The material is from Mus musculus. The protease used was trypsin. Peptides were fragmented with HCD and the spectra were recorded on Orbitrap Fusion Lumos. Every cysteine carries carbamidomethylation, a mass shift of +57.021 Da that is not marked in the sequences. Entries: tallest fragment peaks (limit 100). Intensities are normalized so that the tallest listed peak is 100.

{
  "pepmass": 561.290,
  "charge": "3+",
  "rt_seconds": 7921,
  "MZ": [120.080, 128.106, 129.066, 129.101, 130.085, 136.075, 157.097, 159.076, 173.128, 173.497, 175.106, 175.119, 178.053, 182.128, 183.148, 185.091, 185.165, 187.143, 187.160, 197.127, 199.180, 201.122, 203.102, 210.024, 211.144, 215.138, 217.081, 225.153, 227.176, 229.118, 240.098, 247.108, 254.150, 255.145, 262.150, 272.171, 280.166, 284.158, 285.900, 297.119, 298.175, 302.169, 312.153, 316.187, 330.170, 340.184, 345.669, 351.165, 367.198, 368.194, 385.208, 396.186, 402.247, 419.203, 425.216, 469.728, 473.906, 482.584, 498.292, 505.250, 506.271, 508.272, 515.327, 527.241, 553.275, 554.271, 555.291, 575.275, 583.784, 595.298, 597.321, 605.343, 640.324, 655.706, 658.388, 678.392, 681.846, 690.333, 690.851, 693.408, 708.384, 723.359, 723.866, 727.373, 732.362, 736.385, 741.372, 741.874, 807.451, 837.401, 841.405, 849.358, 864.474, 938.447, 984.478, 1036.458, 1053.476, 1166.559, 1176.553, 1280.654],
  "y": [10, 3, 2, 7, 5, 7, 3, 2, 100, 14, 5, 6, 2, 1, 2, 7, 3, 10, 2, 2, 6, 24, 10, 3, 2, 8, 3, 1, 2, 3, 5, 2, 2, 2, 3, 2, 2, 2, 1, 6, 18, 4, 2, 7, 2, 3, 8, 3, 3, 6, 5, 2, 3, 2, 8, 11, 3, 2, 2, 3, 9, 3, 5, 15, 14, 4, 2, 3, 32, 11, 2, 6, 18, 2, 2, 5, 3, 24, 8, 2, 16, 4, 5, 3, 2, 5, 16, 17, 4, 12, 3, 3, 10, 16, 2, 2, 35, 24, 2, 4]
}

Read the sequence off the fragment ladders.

Precursor m/z 561.290 at 3+ works out to 1680.848 Da neutral mass.

y series, reading in from the C-terminus, initial value water plus a proton (19.018):
y1 175.119: +156.101 = R
y2 262.150: +87.031 = S
y3 425.216: +163.066 = Y
y4 553.275: +128.059 = Q
y5 690.333: +137.058 = H
y6 837.401: +147.068 = F
y7 938.447: +101.046 = T
y8 1053.476: +115.029 = D
y9 1166.559: +113.083 = L/I
Mass difference, last y ion to MH+: 515.30 = residues not identified by this step

Starting from a proton (1.007), the b series reads from the N-terminus:
b2 201.122: +200.115 = a gap consistent with L/I + S, or T + V
b3 302.169: +101.047 = T

Given the precursor mass, the b ion at 302.169 and the y ion at 1166.559 break bonds that are 214.13 apart: a gap consistent with L/I + T

Result: <gap 200.115>T<gap 214.13>LDTFHQYSR, incomplete where a mass is shown. Leu and Ile weigh the same, so both are written L.

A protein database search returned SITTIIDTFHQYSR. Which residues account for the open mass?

SI accounts for the 200.115 gap (calc. 200.116).
TI accounts for the 214.13 gap (calc. 214.132).
Whole peptide: calculated 1680.847 Da, measured 1680.848.

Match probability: 0.99
Peaks accounted for: 120.08 is imm. F, 136.08 is imm. Y, 173.13 is a2, 175.11 is TT-CO internal, 175.12 is y1, 185.09 is TT-H2O internal, 187.14 is IT-CO internal, 197.13 is IT-H2O internal, 199.18 is II-CO internal, 201.12 is b2, 203.10 is TT internal, 215.14 is IT internal, 217.08 is DT internal, 227.18 is II internal, 229.12 is ID internal, 262.15 is y2, 284.16 is b3-H2O, 298.18 is ITT-H2O internal, 302.17 is b3, 316.19 is ITT internal, 345.67 is y5++, 385.21 is b4-H2O, 419.20 is y6++, 425.22 is y3, 469.73 is y7++, 498.29 is b5-H2O, 527.24 is y8++, 553.28 is y4, 555.29 is p-H2O+++, 575.28 is y9-NH3++, 583.78 is y9++, 640.32 is y10++, 681.85 is y11-H2O++, 690.33 is y5, 690.85 is y11++, 732.36 is y12-H2O++, 741.37 is y12++, 741.87 is y12++ 13C, 837.40 is y6, 938.45 is y7, 1036.46 is y8-NH3, 1053.48 is y8, 1166.56 is y9
Further peaks fit a co-eluting peptide: EQGVLSFWR (2+, m/z 561.29): 595.30 is y4, 708.38 is y5, 807.45 is y6, 864.47 is y7